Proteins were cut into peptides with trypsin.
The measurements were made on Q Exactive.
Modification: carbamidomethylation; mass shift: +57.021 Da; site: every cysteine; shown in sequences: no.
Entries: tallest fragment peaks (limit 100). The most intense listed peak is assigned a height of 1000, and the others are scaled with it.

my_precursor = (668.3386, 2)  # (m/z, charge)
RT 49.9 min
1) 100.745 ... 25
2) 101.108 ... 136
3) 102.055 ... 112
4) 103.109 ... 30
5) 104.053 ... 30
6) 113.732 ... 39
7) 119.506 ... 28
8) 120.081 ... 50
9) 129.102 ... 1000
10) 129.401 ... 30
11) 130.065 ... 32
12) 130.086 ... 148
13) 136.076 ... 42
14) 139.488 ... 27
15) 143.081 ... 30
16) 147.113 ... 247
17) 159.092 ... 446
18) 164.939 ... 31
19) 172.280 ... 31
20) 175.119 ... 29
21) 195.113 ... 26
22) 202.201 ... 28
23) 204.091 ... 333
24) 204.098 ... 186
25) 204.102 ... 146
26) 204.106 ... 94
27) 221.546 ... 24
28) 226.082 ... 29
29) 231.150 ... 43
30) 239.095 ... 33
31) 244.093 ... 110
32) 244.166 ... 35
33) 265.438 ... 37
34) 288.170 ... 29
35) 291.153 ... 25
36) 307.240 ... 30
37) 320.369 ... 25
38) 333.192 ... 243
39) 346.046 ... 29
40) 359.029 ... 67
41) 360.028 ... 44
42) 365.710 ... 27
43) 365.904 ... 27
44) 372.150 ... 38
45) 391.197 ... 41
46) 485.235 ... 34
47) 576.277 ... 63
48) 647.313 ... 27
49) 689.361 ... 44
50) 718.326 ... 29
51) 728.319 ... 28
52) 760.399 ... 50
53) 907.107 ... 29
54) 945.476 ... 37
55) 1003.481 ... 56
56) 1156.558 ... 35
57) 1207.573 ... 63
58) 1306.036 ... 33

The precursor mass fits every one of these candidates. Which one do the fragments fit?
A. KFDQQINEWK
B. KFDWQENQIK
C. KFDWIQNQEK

Choice A, KFDQQINEWK.

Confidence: confident, 99%
Ions assigned: {"y1+": 147.113, "y2+": 333.192, "y4+": 576.277, "y5+": 689.361, "y7+": 945.476, "y9+": 1207.573, "b3+": 391.197, "b5+": 647.313, "b6+": 760.399, "b8+": 1003.481, "y1-H2O+": 129.102, "y1-NH3+": 130.086, "a1+": 101.108, "internal DQQ": 372.150, "internal DQQI": 485.235, "immonium E": 102.055, "immonium F": 120.081, "immonium W": 159.092}